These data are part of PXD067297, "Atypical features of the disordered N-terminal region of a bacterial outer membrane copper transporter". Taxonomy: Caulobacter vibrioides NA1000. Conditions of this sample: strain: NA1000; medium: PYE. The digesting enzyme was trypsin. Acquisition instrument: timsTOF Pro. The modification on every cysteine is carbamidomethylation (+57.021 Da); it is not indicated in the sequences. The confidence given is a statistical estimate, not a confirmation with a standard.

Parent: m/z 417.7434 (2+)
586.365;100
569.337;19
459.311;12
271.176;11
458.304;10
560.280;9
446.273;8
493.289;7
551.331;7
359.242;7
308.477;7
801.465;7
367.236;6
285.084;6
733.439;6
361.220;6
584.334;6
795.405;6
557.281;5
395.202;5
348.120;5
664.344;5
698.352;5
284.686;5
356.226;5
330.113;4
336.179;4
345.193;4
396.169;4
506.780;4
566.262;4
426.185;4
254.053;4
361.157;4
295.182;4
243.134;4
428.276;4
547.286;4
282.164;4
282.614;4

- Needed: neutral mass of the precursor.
  Neutral mass: 833.472 Da; formula: (m/z − 1.00728) × 2.

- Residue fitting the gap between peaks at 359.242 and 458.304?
  Gap: 99.062 | Match: valine (V) | Residue mass: 99.068

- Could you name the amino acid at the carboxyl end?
  R = arginine.

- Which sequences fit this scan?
  TFQVAIR (0.99)

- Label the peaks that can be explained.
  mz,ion
271.176,y2-NH3
359.242,y3
458.304,y4
547.286,b5
569.337,y5-NH3
586.365,y5
733.439,y6

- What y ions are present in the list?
  y3, y4, y5 and y6.

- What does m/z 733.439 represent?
  The peak at m/z 733.439 comes from y6, that is, the last 6 residues (FQVAIR), charge 1+.

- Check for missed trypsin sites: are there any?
  Missed sites: 0.

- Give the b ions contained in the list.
  b5.